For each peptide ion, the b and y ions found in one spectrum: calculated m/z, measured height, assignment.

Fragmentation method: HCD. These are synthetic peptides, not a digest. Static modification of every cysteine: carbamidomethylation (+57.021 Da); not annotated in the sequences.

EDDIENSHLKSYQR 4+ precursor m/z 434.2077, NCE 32
175.1190 [0.18] "y1"
233.6241 [0.03] "y3(2+)"
245.0768 [0.03] "b2"
277.1401 [0.03] "y4(2+)"
303.1775 [0.21] "y2"
311.1751 [0.05] "y7(3+)"
340.1858 [0.08] "y8(3+)"
341.1876 [0.11] "y5(2+)"
378.2001 [0.07] "y9(3+)"
397.7296 [0.13] "y6(2+)"
421.2143 [0.04] "y10(3+)"
458.9090 [0.04] "y11(3+)"
466.2591 [0.56] "y7(2+)"
509.7751 [0.38] "y8(2+)"
553.2729 [0.88] "y4"
566.7965 [0.57] "y9(2+)"
591.2753 [0.01] "b10(2+)"
631.3178 [1.00] "y10(2+)"
681.3679 [0.56] "y5"
687.8599 [0.09] "y11(2+)"
794.4519 [0.38] "y6"
931.5108 [0.05] "y7"
1018.5428 [0.04] "y8"

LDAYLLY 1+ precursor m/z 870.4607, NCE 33
182.0812 [0.03] "y1"
229.1183 [0.31] "b2"
295.1652 [0.12] "y2"
300.1554 [1.00] "b3"
463.2187 [0.91] "b4"
576.3028 [0.27] "b5"
689.3868 [0.02] "b6"

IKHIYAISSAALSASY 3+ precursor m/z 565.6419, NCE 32
182.0812 [1.00] "y1"
242.1863 [0.03] "b2"
269.1132 [0.42] "y2"
340.1503 [0.01] "y3"
363.7185 [0.01] "b6(2+)"
379.2452 [0.02] "b3"
420.2605 [0.02] "b7(2+)"
463.7766 [0.02] "b8(2+)"
492.3293 [0.03] "b4"
507.2926 [0.02] "b9(2+)"
542.8111 [0.13] "b10(2+)"
578.3297 [0.28] "b11(2+)"
634.8717 [0.06] "b12(2+)"
655.3926 [0.02] "b5"
678.3877 [0.05] "b13(2+)"
713.9062 [0.02] "b14(2+)"
726.4297 [0.08] "b6"
757.4223 [0.06] "b15(2+)"
839.5138 [0.03] "b7"
926.5458 [0.01] "b8"
1084.6150 [0.02] "b10"
1155.6521 [0.05] "b11"

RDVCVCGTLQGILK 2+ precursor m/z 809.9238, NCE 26
147.1128 [0.47] "y1"
260.1969 [0.82] "y2"
272.1353 [0.08] "b2"
371.2037 [0.09] "b3"
430.3024 [0.21] "y4"
558.3610 [0.10] "y5"
595.2762 [0.10] "b10(2+)"
623.7870 [1.00] "b11(2+)"
630.3028 [0.23] "b5"
680.3290 [0.32] "b12(2+)"
790.3334 [0.07] "b6"
948.4026 [0.11] "b8"
1061.4867 [0.27] "b9"
1189.5453 [0.45] "b10"
1246.5667 [0.65] "b11"
1359.6508 [0.70] "b12"
1472.7349 [0.31] "b13"

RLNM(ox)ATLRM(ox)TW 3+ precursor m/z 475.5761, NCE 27
205.0972 [0.52] "y1"
266.1390 [0.73] "b4(2+)"
270.1924 [0.05] "b2"
301.6576 [0.06] "b5(2+)"
306.1448 [0.11] "y2"
352.1814 [0.20] "b6(2+)"
384.2354 [0.59] "b3"
486.7740 [0.16] "b8(2+)"
531.2708 [0.45] "b4"
560.2917 [0.25] "b9(2+)"
602.3079 [0.54] "b5"
609.2814 [0.27] "y4"
610.8156 [1.00] "b10(2+)"
703.3556 [0.13] "b6"
722.3654 [0.50] "y5"
823.4131 [0.46] "y6"
894.4502 [0.07] "y7"

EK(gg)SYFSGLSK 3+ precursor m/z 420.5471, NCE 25
147.1128 [0.13] "y1"
230.1135 [0.03] "b3(2+)"
234.1448 [0.22] "y2"
246.1448 [0.11] "y5(2+)"
319.6790 [0.06] "y6(2+)"
347.2289 [0.09] "y3"
372.1878 [0.05] "b2"
404.2504 [0.41] "y4"
459.2198 [0.04] "b3"
491.2824 [1.00] "y5"
622.2831 [0.11] "b4"
638.3508 [0.36] "y6"
769.3515 [0.06] "b5"
801.4141 [0.02] "y7"
888.4462 [0.02] "y8"

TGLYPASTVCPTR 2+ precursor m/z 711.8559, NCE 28
159.0764 [0.04] "b2"
272.1605 [0.64] "b3"
373.2194 [0.05] "y3"
435.2238 [0.11] "b4"
494.7477 [0.38] "y9(2+)"
532.2766 [0.01] "b5"
533.2501 [0.07] "y4"
576.2793 [0.24] "y10(2+)"
632.3185 [0.04] "y5"
733.3661 [0.05] "y6"
820.3982 [0.09] "y7"
891.4353 [0.08] "y8"
988.4880 [1.00] "y9"
1151.5514 [0.07] "y10"

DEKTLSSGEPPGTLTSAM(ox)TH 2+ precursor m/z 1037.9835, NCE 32
156.0768 [0.35] "y1"
245.0768 [0.05] "b2"
257.1244 [0.19] "y2"
373.1718 [0.16] "b3"
404.1598 [0.11] "y3"
474.2195 [0.37] "b4"
475.1969 [0.10] "y4"
562.2290 [0.14] "y5"
564.7713 [0.07] "y11(2+)"
571.2722 [0.02] "b11(2+)"
587.3035 [0.21] "b5"
650.3068 [0.01] "b13(2+)"
663.2767 [0.17] "y6"
674.3356 [0.10] "b6"
706.8488 [0.01] "b14(2+)"
761.3676 [0.05] "b7"
776.3607 [0.07] "y7"
818.3890 [0.06] "b8"
877.4084 [0.04] "y8"
915.9487 [0.04] "y18(2+)"
934.4299 [0.11] "y9"
947.4316 [0.35] "b9"
960.4488 [0.01] "b19(2+)"
980.4700 [0.04] "y19(2+)"
1031.4827 [0.16] "y10"
1044.4844 [0.05] "b10"
1128.5354 [1.00] "y11"
1257.5780 [0.03] "y12"
1314.5995 [0.05] "y13"
1401.6315 [0.04] "y14"
1488.6635 [0.04] "y15"

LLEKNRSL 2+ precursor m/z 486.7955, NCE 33
132.1019 [0.03] "y1"
219.1339 [0.02] "y2"
227.1754 [0.24] "b2"
309.1901 [0.03] "y5(2+)"
356.2180 [0.02] "b3"
373.7114 [0.21] "y6(2+)"
375.2350 [0.02] "y3"
377.7321 [0.02] "b6(2+)"
421.2481 [0.04] "b7(2+)"
430.2534 [0.47] "y7(2+)"
489.2780 [0.15] "y4"
617.3729 [0.29] "y5"
746.4155 [1.00] "y6"
859.4996 [0.19] "y7"

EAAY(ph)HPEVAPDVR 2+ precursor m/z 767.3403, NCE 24
175.1190 [0.04] "y1"
274.1874 [1.00] "y2"
486.2671 [0.13] "y4"
510.2671 [0.09] "y9(2+)"
557.3042 [0.15] "y5"
631.7819 [0.08] "y10(2+)"
652.2126 [0.25] "b5"
656.3726 [0.04] "y6"
667.3005 [0.09] "y11(2+)"
702.8190 [0.11] "y12(2+)"
882.4680 [0.40] "y8"
977.3765 [0.09] "b8"
1019.5269 [0.09] "y9"
1048.4136 [0.10] "b9"
1260.4933 [0.47] "b11"

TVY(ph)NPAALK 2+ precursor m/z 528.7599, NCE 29
147.1128 [0.06] "y1"
201.1234 [0.21] "b2"
260.1969 [0.05] "y2"
331.2340 [0.08] "y3"
402.2711 [0.01] "y4"
444.1530 [0.06] "b3"
478.2361 [0.16] "y8(2+)"
499.3239 [0.21] "y5"
558.1960 [0.03] "b4"
613.3668 [0.11] "y6"
726.2858 [0.02] "b6"
797.3229 [0.02] "b7"
856.3964 [1.00] "y7"
955.4648 [0.06] "y8"

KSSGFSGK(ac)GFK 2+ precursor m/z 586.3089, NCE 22
147.1128 [0.12] "y1"
216.1343 [0.17] "b2"
294.1812 [0.02] "y2"
303.1663 [0.01] "b3"
351.2027 [0.09] "y3"
439.7220 [0.02] "b9(2+)"
478.7455 [0.02] "y9(2+)"
507.2562 [0.07] "b5"
513.2562 [0.02] "b10(2+)"
522.2615 [0.05] "y10(2+)"
594.2882 [0.02] "b6"
665.3617 [0.14] "y6"
812.4301 [0.04] "y7"
821.4152 [0.05] "b8"
869.4516 [0.09] "y8"
878.4366 [0.06] "b9"
956.4836 [0.41] "y9"
1025.5051 [0.19] "b10"
1043.5156 [1.00] "y10"

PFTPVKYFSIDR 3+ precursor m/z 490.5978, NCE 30
175.1190 [0.30] "y1"
245.1284 [0.48] "b2"
290.1459 [0.05] "y2"
319.1689 [0.03] "y5(2+)"
346.1761 [0.35] "b3"
400.7005 [0.02] "y6(2+)"
403.2299 [0.16] "y3"
417.2314 [0.05] "b7(2+)"
464.7480 [0.25] "y7(2+)"
490.2620 [0.85] "y4"
490.7657 [0.05] "b8(2+)"
514.2822 [0.11] "y8(2+)"
542.2973 [0.12] "b5"
562.8086 [0.89] "y9(2+)"
613.3324 [0.81] "y10(2+)"
637.3304 [0.98] "y5"
670.3923 [0.08] "b6"
686.8666 [0.25] "y11(2+)"
800.3937 [1.00] "y6"
928.4887 [0.43] "y7"
1027.5571 [0.12] "y8"
1124.6099 [0.15] "y9"